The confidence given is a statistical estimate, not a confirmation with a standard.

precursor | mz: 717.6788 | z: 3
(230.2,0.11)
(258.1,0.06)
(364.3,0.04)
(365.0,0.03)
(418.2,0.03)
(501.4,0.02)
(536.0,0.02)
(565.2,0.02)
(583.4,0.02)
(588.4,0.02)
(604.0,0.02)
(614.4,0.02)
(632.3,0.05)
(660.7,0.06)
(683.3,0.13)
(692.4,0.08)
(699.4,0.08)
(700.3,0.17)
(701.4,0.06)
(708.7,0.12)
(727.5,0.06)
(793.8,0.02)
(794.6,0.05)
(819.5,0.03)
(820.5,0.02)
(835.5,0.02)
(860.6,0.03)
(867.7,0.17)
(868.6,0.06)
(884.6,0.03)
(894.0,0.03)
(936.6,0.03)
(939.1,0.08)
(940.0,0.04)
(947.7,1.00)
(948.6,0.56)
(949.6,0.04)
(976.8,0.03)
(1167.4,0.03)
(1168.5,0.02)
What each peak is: y_4 at 501.4 | y_6 at 727.5 | y_6(2+) at 364.3 | y_13(2+) at 793.8 | y_14(2+) at 867.7 | y_15(2+) at 947.7 | b_2 at 258.1 | b_3 at 418.2 | b_4 at 565.2 | a_2 at 230.2
Candidate: [Carbamidomethyl]-SIC[Carbamidomethyl]FENC[Carbamidomethyl]LNNDPEILKK - 35%
Neutral mass: 2150.015 Da

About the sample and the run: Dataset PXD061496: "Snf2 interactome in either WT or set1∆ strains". The sample comes from Saccharomyces cerevisiae. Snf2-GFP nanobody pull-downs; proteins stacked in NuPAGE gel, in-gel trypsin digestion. Recorded for this sample: material: Snf2-GFP affinity purification; extract: GFP nanobody pull-down, in-gel trypsin digest. Proteins were subjected to digestion with trypsin. Source instrument: Orbitrap Fusion. Low-resolution MS/MS; allow 0.5 m/z on fragment masses.